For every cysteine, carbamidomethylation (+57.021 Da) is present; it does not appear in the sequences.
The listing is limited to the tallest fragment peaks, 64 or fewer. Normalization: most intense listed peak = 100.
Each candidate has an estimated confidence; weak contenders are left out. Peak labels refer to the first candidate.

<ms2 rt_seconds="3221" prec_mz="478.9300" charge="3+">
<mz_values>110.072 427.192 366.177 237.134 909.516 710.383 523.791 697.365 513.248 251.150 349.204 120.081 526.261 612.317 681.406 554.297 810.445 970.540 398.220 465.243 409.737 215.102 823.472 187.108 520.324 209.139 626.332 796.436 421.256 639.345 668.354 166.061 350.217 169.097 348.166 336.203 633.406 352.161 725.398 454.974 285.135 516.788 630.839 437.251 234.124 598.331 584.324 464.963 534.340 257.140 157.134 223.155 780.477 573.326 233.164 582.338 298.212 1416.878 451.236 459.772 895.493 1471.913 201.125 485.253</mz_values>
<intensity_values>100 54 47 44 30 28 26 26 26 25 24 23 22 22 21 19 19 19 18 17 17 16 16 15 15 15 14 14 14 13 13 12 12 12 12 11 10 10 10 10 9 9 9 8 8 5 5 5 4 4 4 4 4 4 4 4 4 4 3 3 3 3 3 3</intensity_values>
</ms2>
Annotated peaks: 427.192 y4 | 526.261 y5 +V | 639.345 y6 +L | 710.383 y7 +A | 823.472 y8 +I | 970.540 y9 +F | 554.297 y10(2+) +H | 668.354 y12(2+) +DL | 215.102 b2 +VD | 465.243 b4 +LH | 612.317 b5 +F | 725.398 b6 +I | 796.436 b7 +A | 909.516 b8 +L | 573.326 b10(2+) +VH | 187.108 a2 | 437.251 a4 | 209.139 int VH-CO | 223.155 int LH-CO | 237.134 int VH | 251.150 int LH | 257.140 int HF-CO | 285.135 int HF | 298.212 int IAL | 336.203 int VHV | 350.217 int LVH | 352.161 int HVD | 366.177 int DLH | 398.220 int LHF | 421.256 int ALVH | 513.248 int DLHF | 110.072 imm H | 120.081 imm F
Peptide call: VDLHFIALVHVDG (99%)
Formula: C67H103N17O18
Bonds covered: 10 of 12
From protein: Ubiquitin carboxyl-terminal hydrolase isozyme L3 (UCHL3, P15374)
Position in protein: 166-178
Neutral mass: 1433.768 Da

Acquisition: Origin (species): Homo sapiens. Fragmentation: HCD.